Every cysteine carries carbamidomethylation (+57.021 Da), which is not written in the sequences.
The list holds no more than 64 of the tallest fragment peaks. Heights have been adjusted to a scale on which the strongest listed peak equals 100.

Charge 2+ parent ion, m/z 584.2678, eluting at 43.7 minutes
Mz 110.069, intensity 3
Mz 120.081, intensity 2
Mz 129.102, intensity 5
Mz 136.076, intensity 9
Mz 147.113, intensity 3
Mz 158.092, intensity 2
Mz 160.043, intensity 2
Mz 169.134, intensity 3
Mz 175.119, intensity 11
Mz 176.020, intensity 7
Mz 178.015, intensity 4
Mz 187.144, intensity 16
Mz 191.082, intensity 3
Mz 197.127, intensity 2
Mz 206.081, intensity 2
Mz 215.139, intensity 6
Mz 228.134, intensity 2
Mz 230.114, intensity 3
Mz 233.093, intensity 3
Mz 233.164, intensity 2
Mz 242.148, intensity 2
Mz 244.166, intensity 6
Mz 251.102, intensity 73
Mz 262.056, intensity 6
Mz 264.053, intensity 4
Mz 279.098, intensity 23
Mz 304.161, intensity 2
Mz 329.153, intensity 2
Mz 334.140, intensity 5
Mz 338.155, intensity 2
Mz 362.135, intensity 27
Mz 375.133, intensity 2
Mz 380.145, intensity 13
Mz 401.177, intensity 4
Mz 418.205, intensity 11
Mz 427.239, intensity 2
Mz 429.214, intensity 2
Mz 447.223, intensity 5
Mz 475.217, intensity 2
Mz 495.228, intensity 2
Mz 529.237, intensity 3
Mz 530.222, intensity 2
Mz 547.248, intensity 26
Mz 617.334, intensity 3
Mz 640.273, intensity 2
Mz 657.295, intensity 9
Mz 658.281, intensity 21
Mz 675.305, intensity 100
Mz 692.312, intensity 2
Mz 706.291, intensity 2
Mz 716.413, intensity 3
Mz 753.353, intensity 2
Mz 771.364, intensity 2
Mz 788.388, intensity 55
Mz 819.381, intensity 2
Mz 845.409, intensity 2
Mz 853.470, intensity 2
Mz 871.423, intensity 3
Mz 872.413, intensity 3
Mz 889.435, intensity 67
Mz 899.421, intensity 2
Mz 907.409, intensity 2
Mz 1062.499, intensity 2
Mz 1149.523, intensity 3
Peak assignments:
y1 175.119
y2 304.161
y3 418.205
y4 547.248
y5 675.305
y5++ 338.155
y6 788.388
y7 889.435
b2 279.098
b3 380.145
y1-NH3 158.092
y3-NH3 401.177
y4-H2O 529.237
y4-NH3 530.222
y5-H2O 657.295
y5-NH3 658.281
y5-H2O++ 329.153
y6-NH3 771.364
y7-H2O 871.423
y7-NH3 872.413
b3-H2O 362.135
b4-H2O 475.217
a2 251.102
internal-TI-CO 187.144
internal-TI-H2O 197.127
internal-TI 215.139
internal-IQ 242.148
immonium Y 136.076
Proposed peptides:
  DYTIQENER - confident, 99%
Modifications: none
Matched intensity: 82%
Bonds covered: 7 of 8
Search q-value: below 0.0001
Protein match: Uncharacterized protein (g.23177, A0A1B6F2U8)
Protein positions: 254-262
Precursor neutral mass: 1166.521 Da

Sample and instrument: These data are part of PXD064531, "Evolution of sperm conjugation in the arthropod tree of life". Sample conditions: organism: Cuerna striata; material: spermatostyles (pooled from several males); extract: SDS-PAGE gel slice, in-gel tryptic digest; fraction: gel slice 2. Digestion: trypsin. MS used: Orbitrap Fusion Lumos.